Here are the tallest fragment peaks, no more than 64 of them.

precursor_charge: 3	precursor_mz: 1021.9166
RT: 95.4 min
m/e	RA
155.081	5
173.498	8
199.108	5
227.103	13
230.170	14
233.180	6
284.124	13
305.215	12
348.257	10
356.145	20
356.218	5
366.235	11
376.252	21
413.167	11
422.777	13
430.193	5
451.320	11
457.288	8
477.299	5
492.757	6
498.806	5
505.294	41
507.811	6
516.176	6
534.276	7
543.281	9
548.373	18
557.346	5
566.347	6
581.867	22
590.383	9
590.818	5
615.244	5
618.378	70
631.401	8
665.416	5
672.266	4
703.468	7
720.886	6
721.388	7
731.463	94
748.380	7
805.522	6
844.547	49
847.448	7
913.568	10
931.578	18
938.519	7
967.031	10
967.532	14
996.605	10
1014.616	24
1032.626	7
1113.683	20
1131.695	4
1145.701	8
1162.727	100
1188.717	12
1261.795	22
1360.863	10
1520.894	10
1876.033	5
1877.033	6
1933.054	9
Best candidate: [TMTpro]-AELLISTVGPEEC[Carbamidomethyl]VVPFLTRPK[TMTpro]
How sure: very high, 99%
Also possible: n/a
Modified residues: a TMTpro tag on the N-terminus, carbamidomethylation on C13 and a TMTpro tag on K22 | Precursor error: -1.8 ppm | Explained intensity: 83% | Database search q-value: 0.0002 | Source protein: Methionine--tRNA ligase, cytoplasmic (Mars1, D3Z941) | Position in protein: 26-47 | Species: Rattus norvegicus | Neutral mass: 3062.728 Da
Annotated peaks:
155.081	int GP
199.108	int PE-CO
227.103	int PE
284.124	int GPE
305.215	tag ion
348.257	a1
356.145	int PEE
356.218	int ELL
376.252	b1
413.167	int GPEE
451.320	y1
477.299	a2
505.294	b2
516.176	int PEEC[Carbamidomethyl]
548.373	y2
581.867	y7++
590.383	a3
615.244	int PEEC[Carbamidomethyl]V
618.378	b3
631.401	y8++
703.468	a4
731.463	b4
805.522	y4
844.547	b5
913.568	b6-H2O
931.578	b6
938.519	y13++
967.031	y14++
967.532	y14++ M+1
1014.616	b7-H2O
1032.626	b7
1113.683	b8-H2O
1131.695	b8
1145.701	y7-NH3
1162.727	y7
1188.717	b9
1261.795	y8
1360.863	y9
1520.894	y10
1876.033	y13
1877.033	y13 M+1
1933.054	y14

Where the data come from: The sample material stems from Rattus norvegicus. Recorded for this sample: material: whole brain. For digestion, trypsin was used. Which instrument and fragmentation? Orbitrap Fusion and HCD.